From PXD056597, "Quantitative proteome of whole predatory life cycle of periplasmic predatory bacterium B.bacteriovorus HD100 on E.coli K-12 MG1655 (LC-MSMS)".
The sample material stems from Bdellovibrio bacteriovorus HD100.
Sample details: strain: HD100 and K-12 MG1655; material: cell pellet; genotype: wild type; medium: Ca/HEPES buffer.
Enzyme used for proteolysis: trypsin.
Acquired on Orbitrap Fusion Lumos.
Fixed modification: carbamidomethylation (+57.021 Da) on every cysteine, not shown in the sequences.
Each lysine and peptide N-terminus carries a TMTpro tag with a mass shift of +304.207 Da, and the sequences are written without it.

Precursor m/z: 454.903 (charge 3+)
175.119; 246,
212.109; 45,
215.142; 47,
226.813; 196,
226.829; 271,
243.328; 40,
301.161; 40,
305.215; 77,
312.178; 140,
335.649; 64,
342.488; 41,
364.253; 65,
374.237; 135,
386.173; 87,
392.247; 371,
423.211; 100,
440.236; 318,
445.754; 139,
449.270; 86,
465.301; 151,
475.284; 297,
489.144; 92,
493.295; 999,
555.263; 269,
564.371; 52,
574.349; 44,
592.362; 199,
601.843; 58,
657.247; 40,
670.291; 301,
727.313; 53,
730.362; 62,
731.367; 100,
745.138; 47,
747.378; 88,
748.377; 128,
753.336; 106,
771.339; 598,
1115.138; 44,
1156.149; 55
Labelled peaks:
175.119 y1
312.178 y2
440.236 y3
555.263 y4
670.291 y5
335.649 y5 2+
771.339 y6
386.173 y6 2+
392.247 b1
493.295 b2
592.362 b3
423.211 y3-NH3
212.109 y3-NH3 2+
753.336 y6-H2O
475.284 b2-H2O
574.349 b3-H2O
364.253 a1
465.301 a2
564.371 a3
305.215 intact tag
Possible peptides:
* STVTDDQHR [99%]
Modifications: only the fixed ones; Monoisotopic mass: 1361.6860 Da; Matched intensity: 72%; Cleavages seen: 8 of 8; Protein match: Major facilitator superfamily (MFS) profile domain-containing protein (Bd0731, Q6MPV8); Location: 210-218; Species: Bdellovibrio bacteriovorus; Neutral mass: 1361.687 Da